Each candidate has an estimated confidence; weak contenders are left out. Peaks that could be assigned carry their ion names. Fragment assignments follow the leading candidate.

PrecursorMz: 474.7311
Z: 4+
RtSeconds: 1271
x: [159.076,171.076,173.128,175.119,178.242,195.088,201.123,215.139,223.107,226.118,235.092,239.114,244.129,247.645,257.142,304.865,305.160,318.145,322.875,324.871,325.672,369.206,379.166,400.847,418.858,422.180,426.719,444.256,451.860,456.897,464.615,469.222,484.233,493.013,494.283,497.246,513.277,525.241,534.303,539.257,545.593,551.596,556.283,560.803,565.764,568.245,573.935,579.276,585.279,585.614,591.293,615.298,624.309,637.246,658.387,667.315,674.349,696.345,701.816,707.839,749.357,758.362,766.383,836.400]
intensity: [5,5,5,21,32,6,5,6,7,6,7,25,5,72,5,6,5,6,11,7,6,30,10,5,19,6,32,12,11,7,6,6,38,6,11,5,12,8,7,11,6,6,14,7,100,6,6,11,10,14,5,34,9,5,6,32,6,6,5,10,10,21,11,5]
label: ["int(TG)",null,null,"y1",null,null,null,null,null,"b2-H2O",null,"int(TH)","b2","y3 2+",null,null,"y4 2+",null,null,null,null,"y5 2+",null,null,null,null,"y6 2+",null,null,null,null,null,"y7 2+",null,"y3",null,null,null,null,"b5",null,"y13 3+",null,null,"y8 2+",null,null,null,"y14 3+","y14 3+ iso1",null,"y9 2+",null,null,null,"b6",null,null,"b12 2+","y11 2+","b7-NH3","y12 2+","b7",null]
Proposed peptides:
#1 [Carbamyl]-VTHTGQVYDDKDYRR: 80%
Precursor neutral mass: 1894.895 Da

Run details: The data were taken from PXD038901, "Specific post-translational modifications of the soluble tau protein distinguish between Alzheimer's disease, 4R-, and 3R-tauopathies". Material from Homo sapiens was analysed. Sample conditions: material: post mortem brain cortex. Proteins were proteolysed with trypsin. Instrument used: Orbitrap Fusion Lumos. Fragmentation used: HCD.